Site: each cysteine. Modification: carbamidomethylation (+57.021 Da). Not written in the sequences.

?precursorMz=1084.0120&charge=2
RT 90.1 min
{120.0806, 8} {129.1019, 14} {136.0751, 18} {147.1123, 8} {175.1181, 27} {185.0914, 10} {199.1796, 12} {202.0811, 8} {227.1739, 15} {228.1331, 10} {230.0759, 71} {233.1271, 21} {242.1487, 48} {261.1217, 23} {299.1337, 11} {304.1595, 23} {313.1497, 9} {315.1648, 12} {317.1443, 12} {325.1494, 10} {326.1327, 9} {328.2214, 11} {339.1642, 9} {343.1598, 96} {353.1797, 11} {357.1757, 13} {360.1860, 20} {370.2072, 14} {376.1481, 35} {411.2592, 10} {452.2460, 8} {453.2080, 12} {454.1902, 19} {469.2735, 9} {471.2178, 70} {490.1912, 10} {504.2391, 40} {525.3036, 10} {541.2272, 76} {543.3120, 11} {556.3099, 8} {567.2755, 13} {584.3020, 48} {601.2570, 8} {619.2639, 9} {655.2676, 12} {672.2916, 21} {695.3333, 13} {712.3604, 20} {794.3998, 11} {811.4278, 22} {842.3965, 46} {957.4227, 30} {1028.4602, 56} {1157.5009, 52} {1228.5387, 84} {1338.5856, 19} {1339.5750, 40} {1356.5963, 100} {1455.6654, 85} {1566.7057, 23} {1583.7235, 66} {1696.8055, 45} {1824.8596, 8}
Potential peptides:
1) NDLQLQVQAEADGLAD[-18.0106]AEER	high
PTMs: dehydration on D16
Chemical formula: C89H143N27O36
Calculated mass: 2166.0189 Da
Explained intensity: 79%
Bond coverage: 16 of 19
Protein match: Myosin-4 (Myh4, Q5SX39)
Position in protein: 889-908
Organism: Mus musculus
Neutral mass: 2166.009 Da
Order not fixed by the main ion series: N1-D2, G13-L14, A17-E18
Assigned peaks: 175.1181: y1, 202.0811: a2, 228.1331: QV internal, 230.0759: b2, 242.1487: LQ internal, 304.1595: y2, 315.1648: a3, 325.1494: b3-H2O, 326.1327: b3-NH3, 339.1642: GLAD[-18.0106] internal, 343.1598: b3, 353.1797: LAD[-18.0106]A internal, 357.1757: DLQ internal, 370.2072: QLQ internal, 453.2080: b4-H2O, 454.1902: b4-NH3, 469.2735: QLQV internal, 471.2178: b4, 504.2391: y4, 556.3099: a5, 567.2755: b5-NH3, 584.3020: b5, 601.2570: y5, 655.2676: y6-NH3, 672.2916: y6, 695.3333: b6-NH3, 712.3604: b6, 794.3998: b7-NH3, 811.4278: b7, 842.3965: y8, 957.4227: y9, 1028.4602: y10, 1157.5009: y11, 1228.5387: y12, 1338.5856: y13-H2O, 1339.5750: y13-NH3, 1356.5963: y13, 1455.6654: y14, 1566.7057: y15-NH3, 1583.7235: y15, 1696.8055: y16, 1824.8596: y17

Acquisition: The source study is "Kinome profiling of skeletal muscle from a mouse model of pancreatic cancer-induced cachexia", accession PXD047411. The material is from Mus musculus. Proteins were proteolysed with trypsin. Instrument = Q Exactive HF; fragmentation = HCD.